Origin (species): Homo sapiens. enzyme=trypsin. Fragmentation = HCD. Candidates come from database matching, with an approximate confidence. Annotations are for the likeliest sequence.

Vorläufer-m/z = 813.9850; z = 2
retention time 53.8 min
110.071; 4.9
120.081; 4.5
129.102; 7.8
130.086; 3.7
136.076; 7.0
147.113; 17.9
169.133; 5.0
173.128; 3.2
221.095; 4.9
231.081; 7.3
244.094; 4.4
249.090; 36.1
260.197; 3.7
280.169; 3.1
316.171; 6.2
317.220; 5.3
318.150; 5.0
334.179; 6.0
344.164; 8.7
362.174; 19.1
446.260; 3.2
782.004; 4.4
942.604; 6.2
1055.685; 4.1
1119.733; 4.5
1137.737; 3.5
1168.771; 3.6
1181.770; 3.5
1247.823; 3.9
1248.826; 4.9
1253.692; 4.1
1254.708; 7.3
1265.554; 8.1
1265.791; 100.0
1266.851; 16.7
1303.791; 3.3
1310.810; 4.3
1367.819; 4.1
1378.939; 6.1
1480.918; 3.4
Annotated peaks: y1 +K = 147.113, y2 +L = 260.197, y3 +G = 317.220, y4 +E = 446.260, y11 = 1265.791, b2 +M[Oxidation]T = 249.090, b3 +I = 362.174, y1-H2O = 129.102, y1-NH3 = 130.086, b2-H2O = 231.081, b3-H2O = 344.164, a2 = 221.095, a3 = 334.179
Top candidate: M[Oxidation]TIPLLVRQIEGLK
Match confidence: 0.90
PTMs: oxidation on M1
Calculated monoisotopic mass: 1625.9538 Da
Mass error: +1.0 ppm
Explained intensity: 62%
From protein: Lon protease homolog 2, peroxisomal (LONP2, Q86WA8)
Position in protein: 213-226
Species: Homo sapiens
Residues the ladder does not order: M1-T2, P4-I10